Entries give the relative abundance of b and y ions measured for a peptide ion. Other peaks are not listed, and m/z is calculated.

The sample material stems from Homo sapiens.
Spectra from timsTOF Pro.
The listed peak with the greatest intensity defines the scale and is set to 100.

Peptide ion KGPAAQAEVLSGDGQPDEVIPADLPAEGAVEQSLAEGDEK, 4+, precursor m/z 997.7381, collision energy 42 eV
(391.18,34%) <y3>
(448.20,38%) <y4>
(526.79,70%) <b11 2+>
(553.25,59%) <y10 2+>
(555.30,68%) <b12 2+>
(577.25,66%) <y5>
(612.81,61%) <b13 2+>
(624.35,20%) <b7>
(641.33,100%) <b14 2+>
(648.28,38%) <y6>
(705.35,57%) <b15 2+>
(753.39,48%) <b8>
(761.37,28%) <y7>
(811.39,62%) <b17 2+>
(815.38,60%) <y16 2+>
(848.40,36%) <y8>
(852.46,39%) <b9>
(875.92,49%) <b18 2+>
(925.45,45%) <b19 2+>
(929.44,86%) <y18 2+>
(965.54,59%) <b10>
(976.46,41%) <y9>
(1013.48,96%) <y20 2+>
(1052.57,40%) <b11>
(1070.03,67%) <y21 2+>
(1105.50,54%) <y10>
(1109.59,33%) <b12>
(1180.09,38%) <b24 2+>
(1204.57,58%) <y11>
(1290.12,52%) <y25 2+>
(1409.70,20%) <b15>

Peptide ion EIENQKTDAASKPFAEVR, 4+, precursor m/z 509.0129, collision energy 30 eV
(243.13,78%) <b2>
(359.70,91%) <y6 2+>
(403.23,26%) <y3>
(474.27,74%) <y4>
(502.78,53%) <y9 2+>
(614.28,46%) <b5>
(621.34,53%) <y5>
(646.34,63%) <y12 2+>
(718.39,100%) <y6>
(933.52,45%) <y8>

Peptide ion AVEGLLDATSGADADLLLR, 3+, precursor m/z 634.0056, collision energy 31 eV
(288.20,100%) <y2>
(300.16,93%) <b3>
(357.18,65%) <b4>
(470.26,85%) <b5>
(472.26,87%) <y9 2+>
(514.37,74%) <y4>
(583.34,62%) <b6>
(629.40,92%) <y5>
(698.37,65%) <b7>
(700.44,78%) <y6>
(769.41,48%) <b8>
(815.46,49%) <y7>
(886.50,68%) <y8>
(943.52,68%) <y9>
(1030.55,58%) <y10>
(1131.60,27%) <y11>

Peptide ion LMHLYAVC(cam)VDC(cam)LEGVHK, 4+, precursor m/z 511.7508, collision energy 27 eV
(382.19,92%) <b3>
(440.26,45%) <y4>
(479.23,99%) <y8 2+>
(608.78,84%) <y10 2+>
(658.34,83%) <b5>
(729.38,100%) <b6>
(842.42,85%) <y7>
(957.45,82%) <y8>

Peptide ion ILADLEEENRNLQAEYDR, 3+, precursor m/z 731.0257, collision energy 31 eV
(227.18,56%) <b2>
(298.21,71%) <b3>
(413.24,55%) <b4>
(453.21,50%) <y3>
(526.32,70%) <b5>
(582.25,65%) <y4>
(582.79,83%) <y9 2+>
(639.81,97%) <y10 2+>
(649.32,85%) <b11 2+>
(653.29,31%) <y5>
(655.37,62%) <b6>
(705.86,100%) <b12 2+>
(768.86,74%) <y12 2+>
(833.38,81%) <y13 2+>
(889.92,46%) <y14 2+>
(947.43,77%) <y15 2+>
(982.95,81%) <y16 2+>
(1008.47,45%) <y8>
(1039.49,58%) <y17 2+>
(1183.60,17%) <b10>
(1278.62,44%) <y10>

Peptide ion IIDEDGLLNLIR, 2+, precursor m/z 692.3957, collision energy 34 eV
(288.20,31%) <y2>
(342.20,51%) <b3>
(401.29,43%) <y3>
(471.24,39%) <b4>
(515.33,70%) <y4>
(586.27,50%) <b5>
(628.41,100%) <y5>
(643.29,28%) <b6>
(741.50,43%) <y6>
(756.38,47%) <b7>
(798.52,31%) <y7>
(913.55,35%) <y8>
(983.50,40%) <b9>
(1042.59,12%) <y9>
(1157.62,60%) <y10>
(1270.70,32%) <y11>

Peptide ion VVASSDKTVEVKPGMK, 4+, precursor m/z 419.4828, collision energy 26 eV
(335.17,34%) <y3>
(432.23,100%) <y4>
(560.32,31%) <y5>
(703.37,45%) <y13 2+>
(738.89,45%) <y14 2+>
(788.42,36%) <y15 2+>
(788.43,11%) <y7>
(887.50,33%) <y8>

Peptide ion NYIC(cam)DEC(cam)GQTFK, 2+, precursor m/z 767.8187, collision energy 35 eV
(391.20,100%) <b3>
(580.31,60%) <y5>
(740.34,26%) <y6>
(984.41,65%) <y8>
(1144.44,56%) <y9>
(1257.52,88%) <y10>

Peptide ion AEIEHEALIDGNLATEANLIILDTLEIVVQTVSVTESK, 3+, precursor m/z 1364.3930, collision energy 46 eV
(464.24,77%) <y4>
(650.34,58%) <y6>
(946.46,51%) <b18 2+>
(978.51,61%) <y9>
(1006.52,37%) <b9>
(1418.77,100%) <y13>

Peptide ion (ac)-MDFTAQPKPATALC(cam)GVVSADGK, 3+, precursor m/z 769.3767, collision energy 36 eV
(289.09,68%) <b2>
(319.16,59%) <y3>
(390.20,50%) <y4>
(436.15,32%) <b3>
(446.71,74%) <y9 2+>
(477.23,50%) <y5>
(481.23,41%) <b8 2+>
(537.20,34%) <b4>
(576.30,6%) <y6>
(608.24,41%) <b5>
(673.34,76%) <y14 2+>
(675.37,57%) <y7>
(732.39,62%) <y8>
(736.30,89%) <b6>
(785.92,72%) <y16 2+>
(833.35,22%) <b7>
(885.46,34%) <y18 2+>
(892.42,39%) <y9>
(935.99,100%) <y19 2+>
(1005.50,28%) <y10>
(1067.04,51%) <y21 2+>
(1076.54,43%) <y11>
(1129.53,17%) <b10>
(1414.70,39%) <b13>

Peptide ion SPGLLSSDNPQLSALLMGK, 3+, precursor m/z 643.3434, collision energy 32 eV
(242.11,47%) <b3>
(335.17,34%) <y3>
(355.20,68%) <b4>
(448.26,84%) <y4>
(468.28,100%) <b5>
(529.31,59%) <y10 2+>
(555.31,18%) <b6>
(561.34,53%) <y5>
(632.38,75%) <y6>
(642.35,22%) <b7>
(719.41,66%) <y7>
(757.37,56%) <b8>
(832.50,82%) <y8>
(871.42,54%) <b9>
(872.47,31%) <y17 2+>
(960.55,45%) <y9>
(968.47,7%) <b10>
(1057.61,28%) <y10>
(1096.53,57%) <b11>

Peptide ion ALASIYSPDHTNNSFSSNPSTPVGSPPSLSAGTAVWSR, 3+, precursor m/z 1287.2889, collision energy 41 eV
(448.23,16%) <y3>
(456.28,26%) <b5>
(547.30,45%) <y4>
(618.34,6%) <y5>
(619.34,50%) <b6>
(664.85,47%) <y13 2+>
(706.38,51%) <b7>
(776.40,43%) <y7>
(834.94,46%) <y17 2+>
(847.44,44%) <y8>
(934.47,56%) <y9>
(977.51,60%) <y20 2+>
(1034.53,44%) <y21 2+>
(1096.50,70%) <b21 2+>
(1121.56,54%) <y23 2+>
(1195.09,70%) <y24 2+>
(1328.70,34%) <y13>
(1542.73,53%) <b31 2+>
(1668.87,100%) <y17>

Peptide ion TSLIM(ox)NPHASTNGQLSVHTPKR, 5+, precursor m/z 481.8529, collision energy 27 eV
(319.69,88%) <y5 2+>
(369.22,100%) <y6 2+>
(400.27,74%) <y3>
(412.74,63%) <y7 2+>
(415.26,63%) <b4>
(469.28,43%) <y8 2+>
(501.31,43%) <y4>
(533.31,66%) <y9 2+>
(562.29,67%) <b5>
(638.37,79%) <y5>
(824.47,62%) <y7>

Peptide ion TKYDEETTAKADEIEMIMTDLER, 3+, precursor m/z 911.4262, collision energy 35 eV
(230.15,100%) <b2>
(393.21,49%) <b3>
(417.25,47%) <y3>
(508.24,36%) <b4>
(532.27,39%) <y4>
(584.28,88%) <b10 2+>
(633.32,54%) <y5>
(677.31,84%) <b12 2+>
(741.83,34%) <b13 2+>
(764.36,63%) <y6>
(783.36,56%) <y13 2+>
(798.38,49%) <b14 2+>
(847.41,44%) <y14 2+>
(862.90,72%) <b15 2+>
(877.44,37%) <y7>
(928.42,69%) <b16 2+>
(968.42,53%) <b8>
(983.98,54%) <y17 2+>
(984.96,66%) <b17 2+>
(1008.49,61%) <y8>
(1039.46,6%) <b9>
(1048.50,31%) <y18 2+>
(1050.48,44%) <b18 2+>
(1137.53,8%) <y9>
(1170.53,50%) <y20 2+>
(1215.06,47%) <b21 2+>
(1250.61,41%) <y10>
(1252.06,35%) <y21 2+>